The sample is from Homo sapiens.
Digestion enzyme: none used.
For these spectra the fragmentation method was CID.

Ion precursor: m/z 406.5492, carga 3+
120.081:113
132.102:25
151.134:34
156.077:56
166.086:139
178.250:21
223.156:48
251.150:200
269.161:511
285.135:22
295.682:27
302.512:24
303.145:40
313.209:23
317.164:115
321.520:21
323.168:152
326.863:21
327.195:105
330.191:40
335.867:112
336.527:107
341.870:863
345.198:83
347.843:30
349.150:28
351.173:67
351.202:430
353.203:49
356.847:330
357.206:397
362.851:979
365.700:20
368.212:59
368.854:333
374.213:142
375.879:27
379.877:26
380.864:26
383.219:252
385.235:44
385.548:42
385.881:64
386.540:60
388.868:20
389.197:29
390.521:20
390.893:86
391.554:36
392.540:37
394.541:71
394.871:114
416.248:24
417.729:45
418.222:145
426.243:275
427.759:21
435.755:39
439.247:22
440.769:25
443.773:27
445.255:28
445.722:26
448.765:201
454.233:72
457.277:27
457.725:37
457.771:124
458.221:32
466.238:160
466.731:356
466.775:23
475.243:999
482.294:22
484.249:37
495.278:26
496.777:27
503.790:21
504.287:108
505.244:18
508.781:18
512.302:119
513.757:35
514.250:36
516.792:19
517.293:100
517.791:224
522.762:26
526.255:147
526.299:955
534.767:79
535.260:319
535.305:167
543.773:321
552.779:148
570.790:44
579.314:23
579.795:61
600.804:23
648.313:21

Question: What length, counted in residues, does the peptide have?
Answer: A total of 9 residues.

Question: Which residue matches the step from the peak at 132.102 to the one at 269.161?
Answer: The gap equals 137.059 and corresponds to histidine (H), which has a residue mass of 137.059.

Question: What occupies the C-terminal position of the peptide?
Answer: It is leucine or isoleucine (L/I).

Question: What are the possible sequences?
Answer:
1) RRFMRSDHL	0.99

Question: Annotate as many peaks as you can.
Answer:
y1: 132.102
y2: 269.161
b2: 313.209
b5++: 374.213
b6++: 417.729
b7++: 475.243
b8++: 543.773
y2-H2O: 251.150
y8-NH3++: 522.762
b5-NH3++: 365.700
b7-H2O++: 466.238
b7-NH3++: 466.731
b8-H2O++: 534.767
b8-NH3++: 535.260
immonium F: 120.081

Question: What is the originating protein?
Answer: Krueppel-like factor 11 (KLF11, O14901), residues 461 to 469; the same sequence is also encoded elsewhere (other genes: 1).

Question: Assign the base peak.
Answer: Assignment for m/z 475.243: b7++, i.e. the first 7 residues (RRFMRSD), charge 2+.

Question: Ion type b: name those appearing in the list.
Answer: b2, b5, b6, b7 and b8.